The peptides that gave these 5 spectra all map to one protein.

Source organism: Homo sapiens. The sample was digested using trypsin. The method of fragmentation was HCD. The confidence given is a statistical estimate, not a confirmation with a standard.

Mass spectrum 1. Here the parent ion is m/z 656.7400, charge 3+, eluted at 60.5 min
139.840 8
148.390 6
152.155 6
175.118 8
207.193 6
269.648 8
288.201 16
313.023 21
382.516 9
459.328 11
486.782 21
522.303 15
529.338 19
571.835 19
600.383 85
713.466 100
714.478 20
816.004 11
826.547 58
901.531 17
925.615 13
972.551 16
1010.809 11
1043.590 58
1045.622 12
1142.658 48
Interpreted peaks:
175.118 → y1
288.201 → y2
529.338 → y4
600.383 → y5
713.466 → y6
826.547 → y7
925.615 → y8
901.531 → b9
972.551 → b10
486.782 → b10²⁺
1043.590 → b11
522.303 → b11²⁺
1142.658 → b12
571.835 → b12²⁺
Best candidate: AALRVYAVGAAVILAQLLR (prob. 0.99)

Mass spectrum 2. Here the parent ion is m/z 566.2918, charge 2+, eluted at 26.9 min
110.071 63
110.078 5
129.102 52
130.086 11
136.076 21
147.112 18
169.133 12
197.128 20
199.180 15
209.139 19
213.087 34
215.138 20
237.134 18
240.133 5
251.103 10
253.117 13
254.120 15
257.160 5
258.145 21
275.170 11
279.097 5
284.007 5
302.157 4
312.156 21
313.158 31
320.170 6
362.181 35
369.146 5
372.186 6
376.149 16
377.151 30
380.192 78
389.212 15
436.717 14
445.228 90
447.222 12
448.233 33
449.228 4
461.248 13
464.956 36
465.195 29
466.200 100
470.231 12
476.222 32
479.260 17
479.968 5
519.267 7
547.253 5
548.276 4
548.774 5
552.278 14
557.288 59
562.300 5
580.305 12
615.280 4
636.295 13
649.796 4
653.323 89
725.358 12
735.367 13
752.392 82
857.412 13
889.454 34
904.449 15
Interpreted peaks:
147.112 → y1
275.170 → y2
389.212 → y3
552.278 → y4
653.323 → y5
752.392 → y6
889.454 → y7
445.228 → y7²⁺
380.192 → b3
479.260 → b4
240.133 → b4²⁺
580.305 → b5
372.186 → b6²⁺
857.412 → b7
129.102 → y1-H2O
130.086 → y1-NH3
257.160 → y2-H2O
258.145 → y2-NH3
636.295 → y5-NH3
735.367 → y6-NH3
436.717 → y7-NH3²⁺
362.181 → b3-H2O
461.248 → b4-H2O
562.300 → b5-H2O
725.358 → b6-H2O
215.138 → a2
557.288 → p-H2O²⁺
209.139 → int HV-CO
237.134 → int HV
110.071 → imm. H
136.076 → imm. Y
Best candidate: [Acetyl]-SLHVTYNQK (prob. 0.99)

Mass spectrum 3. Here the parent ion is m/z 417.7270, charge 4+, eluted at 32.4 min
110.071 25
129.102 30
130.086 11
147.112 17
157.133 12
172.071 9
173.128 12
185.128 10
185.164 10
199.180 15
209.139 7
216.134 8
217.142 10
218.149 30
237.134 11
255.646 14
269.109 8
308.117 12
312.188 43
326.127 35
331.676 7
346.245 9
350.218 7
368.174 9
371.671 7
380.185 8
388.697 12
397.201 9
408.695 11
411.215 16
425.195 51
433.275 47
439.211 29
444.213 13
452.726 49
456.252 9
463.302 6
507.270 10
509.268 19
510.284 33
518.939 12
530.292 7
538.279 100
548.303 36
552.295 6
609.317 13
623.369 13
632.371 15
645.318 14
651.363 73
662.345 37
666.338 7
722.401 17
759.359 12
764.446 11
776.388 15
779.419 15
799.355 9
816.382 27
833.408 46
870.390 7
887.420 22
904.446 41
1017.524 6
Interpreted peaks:
147.112 → y1
218.149 → y2
346.245 → y3
433.275 → y4
217.142 → y4²⁺
548.303 → y5
662.345 → y6
331.676 → y6²⁺
776.388 → y7
388.697 → y7²⁺
833.408 → y8
904.446 → y9
452.726 → y9²⁺
1017.524 → y10
509.268 → y10²⁺
456.252 → y13³⁺
518.939 → y15³⁺
439.211 → b4
538.279 → b5
651.363 → b6
764.446 → b7
129.102 → y1-H2O
130.086 → y1-NH3
530.292 → y5-H2O
645.318 → y6-NH3
759.359 → y7-NH3
380.185 → y7-NH3²⁺
816.382 → y8-NH3
408.695 → y8-NH3²⁺
887.420 → y9-NH3
444.213 → y9-NH3²⁺
411.215 → a4
510.284 → a5
623.369 → a6
157.133 → int IA-CO
172.071 → int GN
185.128 → int IA
209.139 → int HV-CO
216.134 → int SK
237.134 → int HV
326.127 → int GMH
350.218 → int HVI
368.174 → int MHV
425.195 → int GMHV
463.302 → int HVII
110.071 → imm. H
Best candidate: LGMHVIIAGNNDSKAK (prob. 0.99)

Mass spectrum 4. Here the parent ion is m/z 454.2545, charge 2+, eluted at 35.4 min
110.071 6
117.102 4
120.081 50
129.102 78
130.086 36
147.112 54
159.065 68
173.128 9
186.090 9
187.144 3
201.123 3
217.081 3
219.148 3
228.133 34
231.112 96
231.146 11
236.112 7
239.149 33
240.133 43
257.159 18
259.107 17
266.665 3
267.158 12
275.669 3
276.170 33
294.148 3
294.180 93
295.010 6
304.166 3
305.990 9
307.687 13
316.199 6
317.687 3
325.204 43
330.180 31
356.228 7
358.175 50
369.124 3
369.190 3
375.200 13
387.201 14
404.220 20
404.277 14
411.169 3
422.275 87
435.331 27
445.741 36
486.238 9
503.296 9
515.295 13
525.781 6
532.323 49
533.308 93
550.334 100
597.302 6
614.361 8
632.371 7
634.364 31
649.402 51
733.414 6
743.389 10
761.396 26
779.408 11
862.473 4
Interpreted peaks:
147.112 → y1
294.180 → y2
422.275 → y3
550.334 → y4
275.669 → y4²⁺
649.402 → y5
325.204 → y5²⁺
259.107 → b2
358.175 → b3
486.238 → b4
761.396 → b6
129.102 → y1-H2O
130.086 → y1-NH3
276.170 → y2-H2O
532.323 → y4-H2O
533.308 → y4-NH3
267.158 → y4-NH3²⁺
632.371 → y5-NH3
597.302 → b5-NH3
743.389 → b6-H2O
231.112 → a2
330.180 → a3
445.741 → p-NH3²⁺
228.133 → int VQ
257.159 → int QK
356.228 → int VQK
375.200 → int FVQ
503.296 → int FVQK
120.081 → imm. F
Best candidate: [Gln->pyro-Glu]-QFVQKFK (prob. 0.99)

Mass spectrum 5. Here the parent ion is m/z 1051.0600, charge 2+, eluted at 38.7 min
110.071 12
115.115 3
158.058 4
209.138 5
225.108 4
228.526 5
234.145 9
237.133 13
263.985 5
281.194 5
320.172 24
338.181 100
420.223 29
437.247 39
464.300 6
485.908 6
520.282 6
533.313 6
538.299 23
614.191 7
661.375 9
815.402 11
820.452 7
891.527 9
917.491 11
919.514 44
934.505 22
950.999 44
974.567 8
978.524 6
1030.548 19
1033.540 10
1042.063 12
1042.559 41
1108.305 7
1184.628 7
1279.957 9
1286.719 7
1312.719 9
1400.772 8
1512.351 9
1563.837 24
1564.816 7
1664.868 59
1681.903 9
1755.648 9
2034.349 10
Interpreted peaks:
234.145 → y2
420.223 → y3
533.313 → y4
661.375 → y5
917.491 → y7
1030.548 → y8
1286.719 → y10
1400.772 → y11
1563.837 → y12
1664.868 → y13
950.999 → y15²⁺
338.181 → b3
437.247 → b4
538.299 → b5
815.402 → b7
1184.628 → b10
1312.719 → b11
1681.903 → b14
934.505 → b15²⁺
320.172 → b3-H2O
520.282 → b5-H2O
1042.063 → p-H2O²⁺
1042.559 → p-NH3²⁺
209.138 → int HV-CO
237.133 → int HV
110.071 → imm. H
Best candidate: SLHVTYNQKLQQQLWSK (prob. 0.99)

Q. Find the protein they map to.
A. Polyprenol dehydrogenase (DHRSX, Q8N5I4).

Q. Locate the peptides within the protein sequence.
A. AALRVYAVGAAVILAQLLR (9-27), LGMHVIIAGNNDSKAK (66-81), QFVQKFK (111-117), SLHVTYNQK (302-310), SLHVTYNQKLQQQLWSK (302-318).

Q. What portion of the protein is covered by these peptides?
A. 59 of 330 residues; coverage 18%.